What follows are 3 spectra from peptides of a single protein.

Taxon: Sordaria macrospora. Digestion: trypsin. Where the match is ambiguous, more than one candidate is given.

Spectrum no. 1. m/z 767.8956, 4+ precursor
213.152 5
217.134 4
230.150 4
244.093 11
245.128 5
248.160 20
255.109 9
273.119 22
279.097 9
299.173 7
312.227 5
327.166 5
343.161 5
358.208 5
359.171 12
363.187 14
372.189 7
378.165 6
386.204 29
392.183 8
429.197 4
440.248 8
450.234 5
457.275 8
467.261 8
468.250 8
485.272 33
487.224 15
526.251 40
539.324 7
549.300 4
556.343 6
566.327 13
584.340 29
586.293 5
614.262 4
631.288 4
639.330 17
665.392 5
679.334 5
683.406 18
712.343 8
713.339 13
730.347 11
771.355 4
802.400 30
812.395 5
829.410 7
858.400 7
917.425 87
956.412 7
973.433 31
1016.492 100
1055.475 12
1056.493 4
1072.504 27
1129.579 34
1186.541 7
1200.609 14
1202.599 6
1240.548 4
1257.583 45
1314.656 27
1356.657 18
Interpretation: GSQLVVVPFNQGSVQDVNALVDYIYDTK
Confidence in the match: confident
Competing matches: none
Peak assignments: 217.134 internal-PF-CO, 230.150 y2-H2O, 244.093 internal-QD, 245.128 internal-PF, 248.160 y2, 255.109 b3-H2O, 273.119 b3, 279.097 internal-DY, 299.173 internal-NAL, 312.227 internal-LVV, 343.161 internal-VQD, 358.208 a4, 359.171 internal-PFN, 363.187 y3, 372.189 internal-QGSV, 378.165 internal-VDY, 386.204 b4, 392.183 internal-DYI, 457.275 a5, 467.261 b5-H2O, 468.250 b5-NH3, 485.272 b5, 526.251 y4, 556.343 a6, 566.327 b6-H2O, 584.340 b6, 631.288 internal-PFNQGS, 639.330 y5, 665.392 b7-H2O, 683.406 b7, 802.400 y6, 917.425 y7, 1016.492 y8, 1129.579 y9, 1200.609 y10, 1314.656 y11

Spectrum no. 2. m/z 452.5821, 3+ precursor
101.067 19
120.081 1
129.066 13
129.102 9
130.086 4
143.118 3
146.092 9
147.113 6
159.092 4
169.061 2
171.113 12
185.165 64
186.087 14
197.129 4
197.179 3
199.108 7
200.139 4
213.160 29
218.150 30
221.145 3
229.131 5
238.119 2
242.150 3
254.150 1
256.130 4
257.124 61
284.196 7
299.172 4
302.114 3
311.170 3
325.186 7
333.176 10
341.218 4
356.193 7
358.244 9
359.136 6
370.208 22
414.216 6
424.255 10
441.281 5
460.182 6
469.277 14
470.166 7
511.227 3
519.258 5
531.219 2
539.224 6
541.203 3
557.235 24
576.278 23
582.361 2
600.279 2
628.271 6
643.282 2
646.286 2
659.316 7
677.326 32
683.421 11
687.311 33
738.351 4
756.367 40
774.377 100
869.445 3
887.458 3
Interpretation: LVAGQIPTGWDAK
Confidence in the match: confident
Competing matches: none
Peak assignments: 129.066 internal-AG, 129.102 y1-H2O, 130.086 y1-NH3, 143.118 internal-VA-CO, 147.113 y1, 159.092 immonium W, 171.113 internal-VA, 185.165 a2, 186.087 internal-GQ, 199.108 internal-PT, 200.139 y2-H2O, 213.160 b2, 218.150 y2, 238.119 internal-PTG-H2O, 242.150 internal-QI, 256.130 internal-PTG, 257.124 internal-AGQ, 284.196 b3, 299.172 internal-GQI, 302.114 internal-WD, 333.176 y3, 341.218 b4, 356.193 internal-VAGQ, 359.136 internal-GWD, 370.208 internal-AGQI, 441.281 a5, 460.182 internal-TGWD, 469.277 b5, 519.258 y4, 557.235 internal-PTGWD, 576.278 y5, 582.361 b6, 628.271 internal-PTGWDA, 659.316 y6-H2O, 677.326 y6, 756.367 y7-H2O, 774.377 y7, 869.445 y8-H2O, 887.458 y8

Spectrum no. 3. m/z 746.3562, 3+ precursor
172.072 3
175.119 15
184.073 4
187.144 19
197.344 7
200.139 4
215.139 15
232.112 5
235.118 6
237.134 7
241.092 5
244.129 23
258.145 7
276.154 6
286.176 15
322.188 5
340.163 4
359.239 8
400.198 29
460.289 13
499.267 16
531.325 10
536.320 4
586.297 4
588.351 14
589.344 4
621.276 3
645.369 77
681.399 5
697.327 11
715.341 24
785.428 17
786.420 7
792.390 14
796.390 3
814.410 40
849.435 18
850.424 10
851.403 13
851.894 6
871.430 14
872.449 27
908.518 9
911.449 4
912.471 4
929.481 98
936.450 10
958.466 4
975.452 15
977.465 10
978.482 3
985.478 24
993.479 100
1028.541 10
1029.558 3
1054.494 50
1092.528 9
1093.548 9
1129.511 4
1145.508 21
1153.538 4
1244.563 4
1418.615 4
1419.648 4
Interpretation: YVHVSEVGNC(cam)VGSGM(ox)GGATALR
Confidence in the match: confident
Competing matches: none
Peak assignments: 172.072 internal-GN, 175.119 y1, 237.134 internal-VH, 244.129 internal-VGS, 286.176 internal-TAL, 359.239 y3, 400.198 b3, 460.289 y4, 499.267 b4, 531.325 y5, 586.297 b5, 588.351 y6, 645.369 y7, 697.327 b6-H2O, 715.341 b6, 785.428 y9-CH4SO, 786.420 a7, 796.390 b7-H2O, 814.410 b7, 849.435 y9, 871.430 b8, 929.481 y11-CH4SO, 936.450 y10, 985.478 b9, 993.479 y11, 1145.508 b10, 1244.563 b11

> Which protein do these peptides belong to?
Fatty acid synthase subunit alpha (SMACR_00841, A0A8S8ZM27).

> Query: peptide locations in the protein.
GSQLVVVPFNQGSVQDVNALVDYIYDTK (256-283), LVAGQIPTGWDAK (709-721), YVHVSEVGNCVGSGMGGATALR (762-783).

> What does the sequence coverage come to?
Sequence coverage is 4% (63 of 1420 residues).